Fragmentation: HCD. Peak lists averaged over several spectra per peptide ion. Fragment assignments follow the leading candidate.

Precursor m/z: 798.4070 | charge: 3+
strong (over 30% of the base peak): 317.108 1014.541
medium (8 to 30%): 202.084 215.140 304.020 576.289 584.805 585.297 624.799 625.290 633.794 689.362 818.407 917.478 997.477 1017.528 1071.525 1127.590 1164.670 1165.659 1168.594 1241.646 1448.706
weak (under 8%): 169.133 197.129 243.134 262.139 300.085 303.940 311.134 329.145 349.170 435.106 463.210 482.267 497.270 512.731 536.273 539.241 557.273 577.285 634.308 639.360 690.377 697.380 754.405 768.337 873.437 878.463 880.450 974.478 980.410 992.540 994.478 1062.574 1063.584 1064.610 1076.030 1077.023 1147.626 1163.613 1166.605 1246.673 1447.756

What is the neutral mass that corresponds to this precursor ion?
2392.199 Da, found by subtracting 1.00728 from the m/z and multiplying the difference by 3.

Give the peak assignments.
{"y3": 463.210, "y4": 576.289, "y5": 689.362, "y6": 818.407, "y7": 917.478, "y8": 1014.541, "y9": 1127.590, "y10": 1241.646, "y17(2+)": 1076.030, "b2": 243.134, "b10(2+)": 633.794, "b4-18": 482.267, "b8-18": 997.477, "b10-18(2+)": 624.799, "b10-17(2+)": 625.290, "a2": 215.140, "y4+i": 577.285, "y5+i": 690.377}

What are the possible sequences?
* EIKELC[+57.0215]QNHNIPVELIQC[+57.0215]R (confidence 99%)